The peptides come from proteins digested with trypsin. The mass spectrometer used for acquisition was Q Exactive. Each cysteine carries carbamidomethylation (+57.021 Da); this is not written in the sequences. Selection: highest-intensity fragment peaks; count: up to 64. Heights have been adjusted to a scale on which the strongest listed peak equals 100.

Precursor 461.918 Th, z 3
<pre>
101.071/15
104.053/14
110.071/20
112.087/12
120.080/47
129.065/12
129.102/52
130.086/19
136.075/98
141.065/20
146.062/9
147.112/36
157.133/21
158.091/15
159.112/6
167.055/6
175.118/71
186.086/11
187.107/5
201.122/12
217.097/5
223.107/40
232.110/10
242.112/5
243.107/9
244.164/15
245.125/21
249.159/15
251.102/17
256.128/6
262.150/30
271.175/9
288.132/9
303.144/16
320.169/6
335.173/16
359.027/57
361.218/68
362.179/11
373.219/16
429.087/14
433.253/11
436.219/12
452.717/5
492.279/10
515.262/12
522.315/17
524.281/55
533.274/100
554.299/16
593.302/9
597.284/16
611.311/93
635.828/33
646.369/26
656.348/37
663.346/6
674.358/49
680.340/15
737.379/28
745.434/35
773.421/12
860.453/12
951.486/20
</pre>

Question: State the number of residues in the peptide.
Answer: Residues: 12.

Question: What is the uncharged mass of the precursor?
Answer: First m/z − 1.00728, then × 3: 1382.732 Da.

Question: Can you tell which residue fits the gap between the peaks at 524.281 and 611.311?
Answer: The gap is 87.030, which matches serine (S), residue mass 87.032.

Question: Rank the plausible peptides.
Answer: LYRPGSVSYVSR
Posterior probability: 0.99
Also possible: none in contention

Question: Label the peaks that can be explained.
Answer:
imm(Y): 136.075
y5: 611.311
y1: 175.118
y3: 361.218
y4: 524.281
b6: 674.358
SY-CO internal: 223.107
b6-H2O: 656.348
a7: 745.434
y11 2+: 635.828
y2: 262.150
a6: 646.369
y2-NH3: 245.125
y9: 951.486
SY internal: 251.102
y10 2+: 554.299
y1-NH3: 158.091
a2: 249.159
b8: 860.453
b7: 773.421
imm(R-NH3): 112.087
b3: 433.253
y5-H2O: 593.302
YR internal: 320.169
SV-CO internal: 159.112
PGS internal: 242.112
SV internal: 187.107